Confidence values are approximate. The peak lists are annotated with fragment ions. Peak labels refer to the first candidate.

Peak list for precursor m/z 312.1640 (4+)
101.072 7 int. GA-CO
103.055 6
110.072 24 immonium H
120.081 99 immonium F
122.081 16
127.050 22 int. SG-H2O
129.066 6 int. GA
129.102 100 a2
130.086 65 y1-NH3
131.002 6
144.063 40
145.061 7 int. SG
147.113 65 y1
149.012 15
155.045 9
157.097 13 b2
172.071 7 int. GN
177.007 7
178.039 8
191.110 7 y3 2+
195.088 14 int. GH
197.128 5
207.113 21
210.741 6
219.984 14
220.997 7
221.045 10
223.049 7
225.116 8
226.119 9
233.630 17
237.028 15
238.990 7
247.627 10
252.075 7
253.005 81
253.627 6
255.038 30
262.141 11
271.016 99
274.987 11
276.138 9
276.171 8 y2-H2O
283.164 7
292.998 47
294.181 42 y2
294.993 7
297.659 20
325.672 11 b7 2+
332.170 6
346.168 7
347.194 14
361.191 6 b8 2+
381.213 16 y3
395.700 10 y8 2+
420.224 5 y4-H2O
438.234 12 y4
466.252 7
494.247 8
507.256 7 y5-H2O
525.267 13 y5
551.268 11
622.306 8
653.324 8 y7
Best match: VGNKGHGASGSFK
Confidence: 0.99
Competing matches: -
Precursor mass error: +0.6 ppm
Explained intensity: 47%
Bond coverage: 9 of 12
Observed mass: 1244.627 Da
Stretches of unproven order: V1-G2, N3-G5

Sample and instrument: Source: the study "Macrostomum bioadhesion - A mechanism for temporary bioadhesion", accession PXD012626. Source species: Macrostomum lignano. Sample details: strain: DV1. The proteins were cleaved with trypsin. Acquisition details: instrument Q Exactive, fragmentation HCD.